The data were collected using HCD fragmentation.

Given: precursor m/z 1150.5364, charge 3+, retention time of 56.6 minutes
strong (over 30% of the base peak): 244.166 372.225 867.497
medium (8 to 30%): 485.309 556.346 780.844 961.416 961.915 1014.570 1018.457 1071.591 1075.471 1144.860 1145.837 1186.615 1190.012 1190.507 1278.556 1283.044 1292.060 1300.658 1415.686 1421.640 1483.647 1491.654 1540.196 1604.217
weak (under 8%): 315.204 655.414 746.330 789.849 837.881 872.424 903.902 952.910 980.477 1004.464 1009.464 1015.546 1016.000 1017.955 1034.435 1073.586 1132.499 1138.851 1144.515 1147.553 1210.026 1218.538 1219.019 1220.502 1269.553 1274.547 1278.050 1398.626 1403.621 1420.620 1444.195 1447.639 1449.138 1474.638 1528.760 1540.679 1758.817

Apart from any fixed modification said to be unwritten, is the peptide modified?
Modifications to report: none.

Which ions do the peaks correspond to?
ion	m/z
y2	244.17
y3	315.20
y4	372.23
y5	485.31
y6	556.35
y7	655.41
b15^2+	746.33
b16-H2O^2+	780.84
b16^2+	789.85
b17-NH3^2+	837.88
y9	867.50
b18^2+	903.90
b19-NH3^2+	952.91
b19^2+	961.42
b19^2+ isotope	961.92
y10	1014.57
b20^2+	1017.96
b20^2+ isotope	1018.46
b10	1034.44
y11	1071.59
b21^2+	1075.47
b22^2+	1132.50
p-NH3^3+	1144.86
y12	1186.62
b23^2+	1190.01
b23^2+ isotope	1190.51
b12	1220.50
b25-H2O^2+	1283.04
b25^2+	1292.06
y13	1300.66
y14	1415.69
b14	1420.62
b28^2+	1447.64
b15-NH3	1474.64
b15	1491.65
y15	1528.76
y17	1758.82

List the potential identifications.
1. TGDGAYNAHFGESIASLDDLDNDGFPDVAIGAPK (prob. 99%)

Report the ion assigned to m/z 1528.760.
You are looking at y15 at m/z 1528.760, which corresponds to the last 15 residues (LDNDGFPDVAIGAPK), charge 1+.